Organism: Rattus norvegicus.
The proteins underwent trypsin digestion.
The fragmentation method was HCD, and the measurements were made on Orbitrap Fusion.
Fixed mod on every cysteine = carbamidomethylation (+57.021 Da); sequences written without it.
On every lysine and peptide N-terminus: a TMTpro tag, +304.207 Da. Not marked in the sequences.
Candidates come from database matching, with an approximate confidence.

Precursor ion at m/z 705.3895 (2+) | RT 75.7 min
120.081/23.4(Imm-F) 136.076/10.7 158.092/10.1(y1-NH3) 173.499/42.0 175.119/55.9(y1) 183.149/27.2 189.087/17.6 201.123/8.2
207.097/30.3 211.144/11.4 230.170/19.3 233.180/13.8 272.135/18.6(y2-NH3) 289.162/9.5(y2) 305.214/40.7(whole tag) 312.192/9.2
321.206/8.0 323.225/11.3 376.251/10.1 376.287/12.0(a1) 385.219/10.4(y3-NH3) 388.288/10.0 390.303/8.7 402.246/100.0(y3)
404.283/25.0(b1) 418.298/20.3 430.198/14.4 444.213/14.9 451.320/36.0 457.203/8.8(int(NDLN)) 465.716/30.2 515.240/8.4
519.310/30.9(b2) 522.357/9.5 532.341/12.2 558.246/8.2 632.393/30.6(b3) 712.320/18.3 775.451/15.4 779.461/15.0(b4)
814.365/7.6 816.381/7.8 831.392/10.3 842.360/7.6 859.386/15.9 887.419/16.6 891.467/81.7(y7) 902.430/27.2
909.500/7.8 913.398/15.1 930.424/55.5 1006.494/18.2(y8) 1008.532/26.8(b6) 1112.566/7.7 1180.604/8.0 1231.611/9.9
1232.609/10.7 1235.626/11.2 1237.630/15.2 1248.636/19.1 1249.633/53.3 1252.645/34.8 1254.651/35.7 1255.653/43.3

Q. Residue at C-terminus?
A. The residue is arginine (R).

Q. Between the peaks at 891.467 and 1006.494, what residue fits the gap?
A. The spacing comes out at 115.027. That corresponds to aspartate (D), residue mass 115.027.

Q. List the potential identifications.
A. VDLFNDLNR
Conf.: 0.99

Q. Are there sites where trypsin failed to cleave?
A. No missed cleavages.

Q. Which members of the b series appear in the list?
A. b1, b2, b3, b4 and b6.

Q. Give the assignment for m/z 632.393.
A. m/z 632.393 = b3; the first 3 residues (VDL), charge 1+.